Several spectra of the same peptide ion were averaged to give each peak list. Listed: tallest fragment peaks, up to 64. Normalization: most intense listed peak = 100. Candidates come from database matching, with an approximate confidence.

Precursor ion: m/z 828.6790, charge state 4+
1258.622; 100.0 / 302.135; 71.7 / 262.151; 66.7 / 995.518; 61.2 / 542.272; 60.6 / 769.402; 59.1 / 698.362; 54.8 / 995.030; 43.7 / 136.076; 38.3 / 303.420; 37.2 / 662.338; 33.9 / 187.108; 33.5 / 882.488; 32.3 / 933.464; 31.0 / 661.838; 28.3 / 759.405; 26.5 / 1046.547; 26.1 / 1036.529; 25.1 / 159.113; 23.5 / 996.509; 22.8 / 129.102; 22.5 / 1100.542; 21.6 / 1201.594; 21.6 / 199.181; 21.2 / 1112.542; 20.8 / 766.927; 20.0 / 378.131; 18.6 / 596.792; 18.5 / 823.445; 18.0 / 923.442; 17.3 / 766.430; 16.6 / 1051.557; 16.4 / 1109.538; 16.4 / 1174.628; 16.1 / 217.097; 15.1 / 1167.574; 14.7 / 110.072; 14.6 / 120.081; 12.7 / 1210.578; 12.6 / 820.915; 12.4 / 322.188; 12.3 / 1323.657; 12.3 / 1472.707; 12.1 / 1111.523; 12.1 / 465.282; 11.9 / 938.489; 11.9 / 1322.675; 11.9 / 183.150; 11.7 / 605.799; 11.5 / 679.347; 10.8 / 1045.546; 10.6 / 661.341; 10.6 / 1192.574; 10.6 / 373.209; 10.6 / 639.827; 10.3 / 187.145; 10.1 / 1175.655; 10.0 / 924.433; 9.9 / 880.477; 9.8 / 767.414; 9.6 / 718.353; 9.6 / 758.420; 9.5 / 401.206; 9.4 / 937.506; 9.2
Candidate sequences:
  IITHPNFN[+0.9840]GNTLDNDIMLIKLSSPATLN[+0.9840]SR (good, 95%)
PTMs: deamidation on N8 and deamidation on N28; Formula: C144H235N39O48S; Intensity explained: 39%; Bonds covered: 16 of 29; Residues the ladder does not order: I1-H4, P5-F7, D15-I16, M17-I19, A25-N28, S29-R30
Assigned peaks: 110.072 is Imm-H, 120.081 is Imm-F, 199.181 is a2, 262.151 is y2, 401.206 is ATLN[+0.9840] internal, 465.282 is b4, 596.792 is b11-H2O++, 605.799 is b11++, 662.338 is y6, 759.405 is y7, 766.430 is y14++, 766.927 is y14++ isotope, 823.445 is b7, 880.477 is y16++, 933.464 is y9, 937.506 is y17++, 938.489 is b8, 995.030 is y18++, 995.518 is b9, 996.509 is b9 isotope, 1046.547 is y10, 1051.557 is y19++, 1109.538 is b10, 1174.628 is y11, 1192.574 is b11-H2O, 1210.578 is b11, 1323.657 is b12

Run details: The analysed material came from Escherichia coli. The spectra were recorded with HCD fragmentation.